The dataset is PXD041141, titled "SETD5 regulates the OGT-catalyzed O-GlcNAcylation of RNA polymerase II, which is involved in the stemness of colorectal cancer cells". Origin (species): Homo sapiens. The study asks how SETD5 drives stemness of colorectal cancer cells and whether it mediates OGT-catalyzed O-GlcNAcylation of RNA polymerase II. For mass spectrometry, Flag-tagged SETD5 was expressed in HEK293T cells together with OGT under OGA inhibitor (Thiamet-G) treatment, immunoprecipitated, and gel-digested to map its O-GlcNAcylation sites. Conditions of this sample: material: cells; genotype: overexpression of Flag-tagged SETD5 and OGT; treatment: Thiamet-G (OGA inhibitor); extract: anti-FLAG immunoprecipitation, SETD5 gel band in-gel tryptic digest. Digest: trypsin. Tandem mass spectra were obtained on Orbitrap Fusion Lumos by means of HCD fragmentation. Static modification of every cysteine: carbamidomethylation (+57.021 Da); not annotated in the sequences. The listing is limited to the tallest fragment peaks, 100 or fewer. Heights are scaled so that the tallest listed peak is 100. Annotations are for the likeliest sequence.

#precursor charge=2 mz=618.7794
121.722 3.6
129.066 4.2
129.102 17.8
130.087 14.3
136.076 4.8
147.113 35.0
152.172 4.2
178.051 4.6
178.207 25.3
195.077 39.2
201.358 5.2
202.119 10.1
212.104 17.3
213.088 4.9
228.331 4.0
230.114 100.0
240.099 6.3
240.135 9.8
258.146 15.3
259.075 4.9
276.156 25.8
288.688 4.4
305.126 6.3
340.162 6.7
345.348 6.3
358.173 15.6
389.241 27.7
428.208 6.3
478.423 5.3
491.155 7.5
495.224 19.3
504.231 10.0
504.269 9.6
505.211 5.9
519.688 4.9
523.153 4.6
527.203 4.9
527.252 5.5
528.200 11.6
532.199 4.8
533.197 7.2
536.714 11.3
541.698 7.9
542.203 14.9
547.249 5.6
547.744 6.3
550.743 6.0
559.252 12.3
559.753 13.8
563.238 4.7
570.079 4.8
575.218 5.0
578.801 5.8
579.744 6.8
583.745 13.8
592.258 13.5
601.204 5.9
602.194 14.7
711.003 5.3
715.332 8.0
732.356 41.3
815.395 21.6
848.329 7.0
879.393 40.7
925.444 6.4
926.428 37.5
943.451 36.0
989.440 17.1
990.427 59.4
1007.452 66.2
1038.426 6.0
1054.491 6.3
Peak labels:
| m/z | ion |
|---|---|
| 147.113 | y_1 |
| 276.156 | y_2 |
| 389.241 | y_3 |
| 504.269 | y_4 |
| 732.356 | y_6 |
| 879.393 | y_7 |
| 1007.452 | y_8 |
| 504.231 | y_8^2+ |
| 230.114 | b_2 |
| 358.173 | b_3 |
| 505.211 | b_4 |
| 848.329 | b_7 |
| 129.102 | y_1-H2O |
| 130.087 | y_1-NH3 |
| 258.146 | y_2-H2O |
| 715.332 | y_6-NH3 |
| 815.395 | y_7-CH4SO |
| 943.451 | y_8-CH4SO |
| 989.440 | y_8-H2O |
| 990.427 | y_8-NH3 |
| 495.224 | y_8-H2O^2+ |
| 559.252 | y_9-H2O^2+ |
| 559.753 | y_9-NH3^2+ |
| 212.104 | b_2-H2O |
| 213.088 | b_2-NH3 |
| 340.162 | b_3-H2O |
| 202.119 | a_2 |
| 491.155 | internal M(+15.99)NND |
Interpretation: TQQM(+15.99)NNDLEK - 99%
PTMs: oxidation on M4 | Calculated mass: 1235.5452 Da | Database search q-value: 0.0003 | Protein: Girdin (CCDC88A, Q3V6T2) | Residues: 918-927 | Protein's organism: Homo sapiens | Observed mass: 1235.544 Da